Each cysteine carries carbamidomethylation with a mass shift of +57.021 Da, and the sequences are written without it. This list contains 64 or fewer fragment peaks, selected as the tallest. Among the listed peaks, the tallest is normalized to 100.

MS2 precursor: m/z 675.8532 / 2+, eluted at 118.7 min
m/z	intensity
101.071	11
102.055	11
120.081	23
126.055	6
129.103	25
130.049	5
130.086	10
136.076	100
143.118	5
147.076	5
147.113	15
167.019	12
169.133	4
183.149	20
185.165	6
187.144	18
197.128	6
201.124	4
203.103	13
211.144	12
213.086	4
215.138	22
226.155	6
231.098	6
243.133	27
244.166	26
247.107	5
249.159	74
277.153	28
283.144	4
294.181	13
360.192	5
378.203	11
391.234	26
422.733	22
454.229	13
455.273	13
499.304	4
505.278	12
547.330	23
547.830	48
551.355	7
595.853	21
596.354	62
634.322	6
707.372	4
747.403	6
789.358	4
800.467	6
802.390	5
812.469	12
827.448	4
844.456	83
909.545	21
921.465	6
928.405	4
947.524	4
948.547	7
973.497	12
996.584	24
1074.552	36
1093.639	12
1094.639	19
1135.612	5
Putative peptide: LYTEPLENPFK
Match probability: 0.99
Modifications: none | Elemental formula: C64H95N13O19 | Theoretical neutral mass: 1349.6867 Da | Mass error: +3.8 ppm | Backbone bonds with an ion: 9 of 10
Explained peaks:
147.113,y1
294.181,y2
391.234,y3
505.278,y4
634.322,y5
747.403,y6
844.456,y7
422.733,y7^2
973.497,y8
1074.552,y9
277.153,b2
378.203,b3
129.103,y1-H2O
130.086,y1-NH3
360.192,b3-H2O
249.159,a2
183.149,int. PL-CO
203.103,int. TE-CO
211.144,int. PL
213.086,int. TE-H2O
215.138,int. LE-CO
231.098,int. TE
243.133,int. LE
454.229,int. PLEN
102.055,immonium E
120.081,immonium F
136.076,immonium Y

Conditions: Taxonomy: Homo sapiens. Recorded for this sample: method: Q Exactive, LC-MS/MS. Peptides were generated by digestion with trypsin. Method used for fragmentation: HCD.